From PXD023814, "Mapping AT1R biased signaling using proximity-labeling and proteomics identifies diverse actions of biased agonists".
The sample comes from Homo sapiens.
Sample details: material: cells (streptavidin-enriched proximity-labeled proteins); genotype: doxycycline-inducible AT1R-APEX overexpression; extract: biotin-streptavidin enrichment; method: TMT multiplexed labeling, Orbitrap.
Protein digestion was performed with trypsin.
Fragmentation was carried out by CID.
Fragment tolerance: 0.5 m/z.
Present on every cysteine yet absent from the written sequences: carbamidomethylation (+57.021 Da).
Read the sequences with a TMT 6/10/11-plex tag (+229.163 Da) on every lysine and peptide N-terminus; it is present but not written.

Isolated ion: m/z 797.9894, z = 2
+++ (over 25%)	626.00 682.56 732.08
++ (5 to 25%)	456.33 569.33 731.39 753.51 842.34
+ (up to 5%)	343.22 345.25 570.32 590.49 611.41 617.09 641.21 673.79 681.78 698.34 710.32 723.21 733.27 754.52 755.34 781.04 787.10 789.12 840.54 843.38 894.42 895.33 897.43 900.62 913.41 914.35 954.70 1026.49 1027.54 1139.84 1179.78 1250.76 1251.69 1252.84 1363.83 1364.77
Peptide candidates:
#1 LIILASGGPQALVN, 0.99
Modified residues: only the fixed ones
Monoisotopic mass: 1593.9657 Da
Mass error: -0.9 ppm
Matched intensity: 47%
From protein: Catenin beta-1 (CTNNB1, P35222)
Taxon: Homo sapiens
Neutral mass: 1593.964 Da
Peptide ends: one end was not made by the enzyme
Matched peaks: 343.22 b1; 345.25 y3; 456.33 b2; 569.33 b3; 570.32 b3 isotope; 641.21 y6; 682.56 b4; 753.51 b5; 754.52 b5 isotope; 789.12 parent-H2O++; 840.54 b6; 842.34 y9; 843.38 y9 isotope; 897.43 b7; 913.41 y10; 914.35 y10 isotope; 954.70 b8; 1026.49 y11; 1027.54 y11 isotope; 1179.78 b10; 1250.76 b11; 1251.69 b11 isotope; 1363.83 b12; 1364.77 b12 isotope